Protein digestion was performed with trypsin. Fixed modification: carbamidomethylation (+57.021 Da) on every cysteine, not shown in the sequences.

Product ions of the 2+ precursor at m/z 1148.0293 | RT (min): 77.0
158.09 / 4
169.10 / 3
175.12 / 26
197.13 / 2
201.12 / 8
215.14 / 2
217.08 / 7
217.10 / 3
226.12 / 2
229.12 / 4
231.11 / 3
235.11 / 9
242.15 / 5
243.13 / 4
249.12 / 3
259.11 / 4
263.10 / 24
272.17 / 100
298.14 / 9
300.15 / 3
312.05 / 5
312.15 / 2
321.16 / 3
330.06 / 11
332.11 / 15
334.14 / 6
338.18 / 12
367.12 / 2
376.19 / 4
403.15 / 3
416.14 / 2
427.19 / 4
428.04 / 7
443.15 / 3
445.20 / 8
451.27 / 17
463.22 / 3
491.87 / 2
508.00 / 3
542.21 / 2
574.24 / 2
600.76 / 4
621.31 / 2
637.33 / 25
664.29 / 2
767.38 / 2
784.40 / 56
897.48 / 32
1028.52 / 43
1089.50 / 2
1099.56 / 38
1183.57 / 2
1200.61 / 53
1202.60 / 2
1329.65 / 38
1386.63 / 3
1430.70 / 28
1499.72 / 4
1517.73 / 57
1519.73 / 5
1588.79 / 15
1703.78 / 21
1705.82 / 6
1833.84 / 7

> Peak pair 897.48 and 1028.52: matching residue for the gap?
A difference of 131.04 is observed; it matches methionine (M), residue mass 131.04.

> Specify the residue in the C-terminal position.
Arginine, R.

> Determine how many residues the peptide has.
The peptide has 20 residues.

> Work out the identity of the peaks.
y1+ +R 175.12
y2+ +Y 338.18
y3+ +L 451.27
y5+ +GE 637.33
y6+ +F 784.40
y7+ +I 897.48
y8+ +M 1028.52
y9+ +A 1099.56
y10+ +T 1200.61
y11+ +E 1329.65
y12+ +T 1430.70
y13+ +S 1517.73
y15+ +DA 1703.78
b2+ +FD 263.10
b3+ +L 376.19
b4+ +S 463.22
y1-NH3+ 158.09
y2-NH3+ 321.16
y6-NH3+ 767.38
y13-H2O+ 1499.72
a2+ 235.11
LS internal 201.12
EL-CO internal 215.14
SE internal 217.08
DL internal 229.12
EL internal 243.13
GEL internal 300.15
SED internal 332.11
FGE internal 334.14

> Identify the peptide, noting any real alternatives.
* FDLSEDASTETAMIFGELYR | 99%

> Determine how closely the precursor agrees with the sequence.
The error is +1.2 ppm, given a calculated m/z of 1148.0279.

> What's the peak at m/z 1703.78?
The ion at m/z 1703.78 is y15+, corresponding to the last 15 residues (DASTETAMIFGELYR), charge 1+.

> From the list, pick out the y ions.
y1, y2, y3, y5, y6, y7, y8, y9, y10, y11, y12, y13 and y15.